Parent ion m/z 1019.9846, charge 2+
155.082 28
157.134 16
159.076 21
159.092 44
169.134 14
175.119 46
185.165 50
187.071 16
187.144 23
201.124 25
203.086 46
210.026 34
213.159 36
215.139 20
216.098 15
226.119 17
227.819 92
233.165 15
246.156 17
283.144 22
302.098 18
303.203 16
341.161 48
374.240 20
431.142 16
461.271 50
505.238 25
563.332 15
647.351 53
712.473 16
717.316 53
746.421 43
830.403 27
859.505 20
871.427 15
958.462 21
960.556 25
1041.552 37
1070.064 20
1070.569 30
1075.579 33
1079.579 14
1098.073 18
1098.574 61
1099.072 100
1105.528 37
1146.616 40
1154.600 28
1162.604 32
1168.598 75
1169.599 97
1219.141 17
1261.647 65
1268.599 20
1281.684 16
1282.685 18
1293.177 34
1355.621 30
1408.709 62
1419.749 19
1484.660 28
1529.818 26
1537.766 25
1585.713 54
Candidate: GPWITESYFQLPDNSER
Estimated confidence: 0.90
Formula: C92H131N23O30
Monoisotopic mass: 2037.9432 Da
Precursor error: +5.6 ppm
Share of listed intensity explained: 22%
Bond coverage: 12 of 16
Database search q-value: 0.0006
Order taken from the database: G1-P2, P12-D13, N14-E16
Fragment annotation:
175.119 y1 +R
505.238 y4 +NSE
717.316 y6 +PD
830.403 y7 +L
958.462 y8 +Q
1105.528 y9 +F
1268.599 y10 +Y
1355.621 y11 +S
1484.660 y12 +E
1585.713 y13 +T
155.082 b2 +GP
341.161 b3 +W
159.092 imm(W)
Probably co-isolated: LSNGEEFDADTIVWSAGVK (2+, m/z 1019.49): b2 201.124, y3 303.203, y4 374.240, y5 461.271, y6 647.351, y7 746.421, y8 859.505, y9 960.556, y10 1075.579, y11 1146.616, y12 1261.647, y13 1408.709

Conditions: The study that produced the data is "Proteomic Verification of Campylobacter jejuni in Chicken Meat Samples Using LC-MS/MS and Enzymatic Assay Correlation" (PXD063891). Bacterial colonies isolated from retail chicken meat, screened with a chromogenic hippuricase assay for Campylobacter jejuni, were analysed by shotgun proteomics to verify species identity. Isolates with both positive and negative enzymatic results were included. Colonies lysed in urea or SDS loading buffer with heat, short SDS-PAGE stacking into one band, in-gel trypsin digestion, desalting; nanoLC C18 20-min gradient, Orbitrap Exploris 240 positive mode DDA. The enzyme used for digestion was trypsin. Mass spectrometer used: Orbitrap Exploris 240.